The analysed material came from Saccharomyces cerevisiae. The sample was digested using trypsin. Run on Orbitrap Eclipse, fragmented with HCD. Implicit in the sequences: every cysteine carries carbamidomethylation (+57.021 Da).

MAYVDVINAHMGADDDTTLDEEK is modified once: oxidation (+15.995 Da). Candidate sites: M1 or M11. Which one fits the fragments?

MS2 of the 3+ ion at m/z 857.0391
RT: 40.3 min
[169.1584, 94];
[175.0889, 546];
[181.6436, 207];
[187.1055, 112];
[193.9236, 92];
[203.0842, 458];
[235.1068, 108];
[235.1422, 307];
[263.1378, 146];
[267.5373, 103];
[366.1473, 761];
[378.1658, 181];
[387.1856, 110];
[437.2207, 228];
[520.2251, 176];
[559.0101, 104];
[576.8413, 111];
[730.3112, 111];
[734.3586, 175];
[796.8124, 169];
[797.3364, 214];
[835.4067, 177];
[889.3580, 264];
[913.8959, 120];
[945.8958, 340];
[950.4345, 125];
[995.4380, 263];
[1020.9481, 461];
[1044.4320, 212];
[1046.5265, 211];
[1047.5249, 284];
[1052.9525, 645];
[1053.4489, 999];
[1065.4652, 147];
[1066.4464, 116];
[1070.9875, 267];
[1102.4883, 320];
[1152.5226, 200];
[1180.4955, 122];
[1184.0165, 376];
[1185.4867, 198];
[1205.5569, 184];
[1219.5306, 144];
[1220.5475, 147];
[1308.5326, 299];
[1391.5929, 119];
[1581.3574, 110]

It is M11, and not M1, that fits b2 at 203.0842, b3 at 366.1473 and y19²⁺ at 1052.9525. Assigned site M11: MAYVDVINAHM[Oxidation]GADDDTTLDEEK.

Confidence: confident, 99%
Fragment matches:
175.0889  a2
203.0842  b2
235.1068  AY internal
235.1422  YV-CO internal
263.1378  YV internal
366.1473  b3
378.1658  YVD internal
387.1856  y3-H2O
520.2251  y4
734.3586  y6
796.8124  y14²⁺
835.4067  y7
889.3580  y16²⁺
945.8958  y17²⁺
950.4345  y8
995.4380  y18²⁺
1020.9481  y19-CH4SO²⁺
1044.4320  y19-NH3²⁺
1052.9525  y19²⁺
1053.4489  y19²⁺ M+1
1065.4652  y9
1102.4883  y20²⁺
1180.4955  y10
1184.0165  y21²⁺
1219.5306  y22²⁺
1308.5326  y12